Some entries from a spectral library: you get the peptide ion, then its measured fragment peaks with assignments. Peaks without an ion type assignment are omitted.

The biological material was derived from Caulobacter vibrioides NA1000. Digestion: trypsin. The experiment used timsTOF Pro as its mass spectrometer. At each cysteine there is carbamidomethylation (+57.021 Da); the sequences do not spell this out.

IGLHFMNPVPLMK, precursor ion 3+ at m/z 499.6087
278.153 | 17 y2; 285.133 | 14 internal HF; 308.170 | 6 internal GLH;
391.239 | 15 y3; 403.243 | 8 b4-H2O; 407.209 | 7 b7++;
421.256 | 11 b4; 488.290 | 100 y4; 540.333 | 16 a5;
568.323 | 23 b5; 587.362 | 8 y5; 684.408 | 7 y6;
699.370 | 5 b6; 813.410 | 70 b7; 910.460 | 7 b8;
929.495 | 7 y8
ID confidence: 0.98

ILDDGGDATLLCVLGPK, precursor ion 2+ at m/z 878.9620
301.186 | 13 y3; 342.200 | 6 b3; 344.144 | 3 internal LDD;
401.166 | 3 internal LDDG; 414.273 | 10 y4; 457.231 | 14 b4;
486.254 | 2 a5; 513.342 | 8 y5; 514.251 | 5 b5;
543.278 | 4 a6; 571.272 | 4 b6; 673.369 | 22 y6;
686.300 | 16 b7; 729.343 | 3 a8; 739.331 | 5 b8-H2O;
757.341 | 6 b8; 786.453 | 25 y7; 813.917 | 2 y16-NH3++;
840.374 | 7 b9-H2O; 858.387 | 12 b9; 899.539 | 21 y8;
953.457 | 2 b10-H2O; 971.471 | 7 b10; 1000.587 | 22 y9;
1071.622 | 14 y10; 1084.555 | 4 b11; 1186.661 | 5 y11;
1243.675 | 8 y12; 1300.688 | 5 y13; 1415.715 | 4 y14;
1512.744 | 4 y15-H2O; 1530.745 | 12 y15; 1643.832 | 8 y16;
1756.918 | 100 p
ID confidence: 0.99

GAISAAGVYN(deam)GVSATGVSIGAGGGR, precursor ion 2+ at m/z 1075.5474
287.132 | 2 internal SAAG; 329.178 | 1 b4; 346.183 | 4 y4;
382.210 | 3 b5-H2O; 400.220 | 2 b5; 453.244 | 2 b6-H2O;
471.254 | 6 b6; 474.242 | 9 y6; 510.264 | 3 b7-H2O;
528.275 | 4 b7; 587.323 | 5 y7; 599.348 | 3 a8;
609.334 | 7 b8-H2O; 627.344 | 19 b8; 674.356 | 11 y8;
772.395 | 2 b9-H2O; 790.406 | 9 b9; 830.448 | 4 y10;
905.433 | 3 b10; 931.497 | 4 y11; 962.467 | 1 b11;
1002.522 | 1 y12; 1003.531 | 1 y12 isotope; 1061.523 | 2 b12;
1062.526 | 2 b12 isotope; 1089.561 | 5 y13; 1360.682 | 5 y16;
1476.746 | 2 b17; 1523.745 | 5 y17; 1750.869 | 3 y20;
1821.907 | 3 y21; 1908.940 | 6 y22; 2022.022 | 3 y23;
2150.082 | 100 p
ID confidence: 0.99

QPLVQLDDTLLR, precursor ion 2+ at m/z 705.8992
421.242 | 9 b4-NH3; 438.271 | 18 b4; 478.268 | 9 y8-H2O++;
502.326 | 12 y4; 548.315 | 6 b5-H2O; 593.345 | 9 y10++;
617.356 | 14 y5; 696.898 | 100 p-H2O++; 732.386 | 52 y6;
777.420 | 9 b7-NH3; 845.475 | 25 y7; 973.530 | 78 y8;
1072.602 | 9 y9; 1185.692 | 6 y10
ID confidence: 0.99

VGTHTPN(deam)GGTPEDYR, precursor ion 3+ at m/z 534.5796
296.137 | 7 internal GTH; 331.151 | 5 y5-H2O++; 338.185 | 39 y2;
342.131 | 11 internal PED; 395.200 | 4 b4; 397.181 | 6 internal GTHT;
411.692 | 4 b9++; 438.697 | 4 y8-H2O++; 453.209 | 41 y3;
496.254 | 28 b5; 528.577 | 18 p-H2O+++; 544.735 | 7 y10-H2O++;
582.253 | 34 y4; 595.264 | 4 y11-H2O++; 679.303 | 100 y5;
723.306 | 16 y13++; 765.359 | 7 b8; 780.352 | 5 y6;
804.371 | 8 b9-H2O; 822.370 | 22 b9; 905.413 | 45 b10-H2O;
923.428 | 7 b10
ID confidence: 0.95